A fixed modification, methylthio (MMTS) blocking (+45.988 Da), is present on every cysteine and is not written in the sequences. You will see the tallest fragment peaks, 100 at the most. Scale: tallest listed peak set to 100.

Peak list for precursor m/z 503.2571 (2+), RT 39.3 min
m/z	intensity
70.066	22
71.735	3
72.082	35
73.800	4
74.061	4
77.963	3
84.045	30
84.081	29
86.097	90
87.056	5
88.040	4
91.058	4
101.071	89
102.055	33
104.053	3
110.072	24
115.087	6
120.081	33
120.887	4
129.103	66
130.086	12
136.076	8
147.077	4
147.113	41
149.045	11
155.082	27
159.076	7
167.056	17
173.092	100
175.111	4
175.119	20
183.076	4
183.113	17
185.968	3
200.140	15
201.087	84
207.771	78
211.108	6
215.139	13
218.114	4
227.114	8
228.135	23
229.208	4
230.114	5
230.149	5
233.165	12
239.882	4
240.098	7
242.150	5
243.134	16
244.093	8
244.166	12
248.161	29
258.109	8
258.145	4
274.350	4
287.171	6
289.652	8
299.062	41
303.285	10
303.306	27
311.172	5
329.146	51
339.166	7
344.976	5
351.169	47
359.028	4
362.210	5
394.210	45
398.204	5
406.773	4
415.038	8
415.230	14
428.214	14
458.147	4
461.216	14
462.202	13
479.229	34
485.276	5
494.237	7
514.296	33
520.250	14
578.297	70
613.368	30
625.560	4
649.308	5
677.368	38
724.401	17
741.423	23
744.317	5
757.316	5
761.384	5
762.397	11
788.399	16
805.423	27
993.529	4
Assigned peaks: y1 +K (147.113), y3 +GM(+15.99) (351.169), y4 +Q (479.229), y5 +V (578.297), y5++ (289.652), y6 +V (677.368), y7 +Q (805.423), b2 +AE (201.087), b3 +Q (329.146), b4 +V (428.214), y1-H2O (129.103), y1-NH3 (130.086), y2-CH4SO (230.149), y3-CH4SO (287.171), y4-CH4SO (415.230), y4-H2O (461.216), y4-NH3 (462.202), y5-CH4SO (514.296), y6-CH4SO (613.368), y7-CH4SO (741.423), y7-NH3 (788.399), b2-H2O (183.076), a2 (173.092), imm. V (72.082), imm. E-H2O (84.045), imm. K-NH3 (84.081), imm. Q (101.071), imm. E (102.055), imm. M (104.053)
Matches:
1. AEQVVQGM(+15.99)K [99%]
Mods: oxidation on M8
Theoretical neutral mass: 1004.4961 Da
Error: +3.5 ppm
Intensity explained: 54%
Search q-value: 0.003
Protein: Thioredoxin domain-containing protein 12 (Txndc12, Q9CQU0)
Protein positions: 142-150
Taxon: Mus musculus
Observed mass: 1004.500 Da
Specificity: one end was not made by the enzyme
Order not fixed by the main ion series: A1-E2, G7-M8

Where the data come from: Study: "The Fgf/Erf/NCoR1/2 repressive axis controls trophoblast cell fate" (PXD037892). The origin of the sample is Mus musculus. Sample conditions: strain: TSGFP trophoblast stem cell line; material: trophoblast stem cells; genotype: Tbl1x-3xFlag overexpression; treatment: PD0325901; dose: 3 µM; extract: anti-FLAG co-immunoprecipitation of nuclear extract, on-bead digest; method: Q Exactive HF. Proteolysis: trypsin. The data were collected using HCD fragmentation.